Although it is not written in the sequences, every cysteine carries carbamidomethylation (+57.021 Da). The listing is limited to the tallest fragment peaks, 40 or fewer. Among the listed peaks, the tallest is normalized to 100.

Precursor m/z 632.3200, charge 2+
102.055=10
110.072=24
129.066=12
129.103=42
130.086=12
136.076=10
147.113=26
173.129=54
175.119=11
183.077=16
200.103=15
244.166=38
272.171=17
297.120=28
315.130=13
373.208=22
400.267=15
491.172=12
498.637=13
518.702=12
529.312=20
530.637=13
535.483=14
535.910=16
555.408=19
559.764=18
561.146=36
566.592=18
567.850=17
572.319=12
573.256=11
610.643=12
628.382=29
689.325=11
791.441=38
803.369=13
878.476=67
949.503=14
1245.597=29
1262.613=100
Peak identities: 102.055 (a1), 136.076 (imm Y), 175.119 (y1), 183.077 (b2-H2O), 272.171 (y2), 297.120 (b3-H2O), 315.130 (b3), 400.267 (y3), 529.312 (y4), 628.382 (y5), 791.441 (y6), 878.476 (y7), 949.503 (y8)
Assignment: EANASYVEKPR
Match probability: 99%
PTMs: none | Formula: C54H86N16O19 | Calculated mass: 1262.6255 Da | Error: -0.1 ppm | Explained intensity: 32% | Source protein: Dynein heavy chain, putative (Tb11.02.0760, Q386I6) | Measured neutral mass: 1262.625 Da

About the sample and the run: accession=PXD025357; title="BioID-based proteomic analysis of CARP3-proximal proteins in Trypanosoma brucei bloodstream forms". Origin (species): Trypanosoma brucei. The sample: material: cells; time: bloodstream form. Digested with trypsin. The experiment used Q Exactive as its mass spectrometer. Fragment peaks have been charge-reduced to 1+ wherever their charge could be determined.